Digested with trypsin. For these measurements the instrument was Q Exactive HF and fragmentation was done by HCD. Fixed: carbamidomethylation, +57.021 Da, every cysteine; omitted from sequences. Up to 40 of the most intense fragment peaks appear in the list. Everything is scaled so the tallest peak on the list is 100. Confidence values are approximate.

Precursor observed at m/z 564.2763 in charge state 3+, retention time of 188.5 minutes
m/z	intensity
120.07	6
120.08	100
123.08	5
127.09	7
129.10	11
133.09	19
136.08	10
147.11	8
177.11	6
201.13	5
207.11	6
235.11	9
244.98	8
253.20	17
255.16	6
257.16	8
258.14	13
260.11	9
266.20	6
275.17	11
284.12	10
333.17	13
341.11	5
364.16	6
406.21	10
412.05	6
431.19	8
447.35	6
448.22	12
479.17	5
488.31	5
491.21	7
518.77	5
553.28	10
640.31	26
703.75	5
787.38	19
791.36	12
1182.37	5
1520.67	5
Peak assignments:
y1 +K	147.11
y2 +Q	275.17
y3 +M	406.21
y4 +F	553.28
y5 +S	640.31
y6 +F	787.38
b3 +K[Carbamyl]EF	448.22
b6 +LDD	791.36
y1-H2O	129.10
y2-H2O	257.16
y2-NH3	258.14
b2-NH3	284.12
b3-NH3	431.19
int FS-CO	207.11
int FS	235.11
int MQ	260.11
int FLDD	491.21
imm F	120.08
Interpretation: K[Carbamyl]EFLDDLFSFMQK (confidence 50%); else [Carbamyl]-KEFLDDLFSFMQK (confidence 40%)
Precursor neutral mass: 1689.807 Da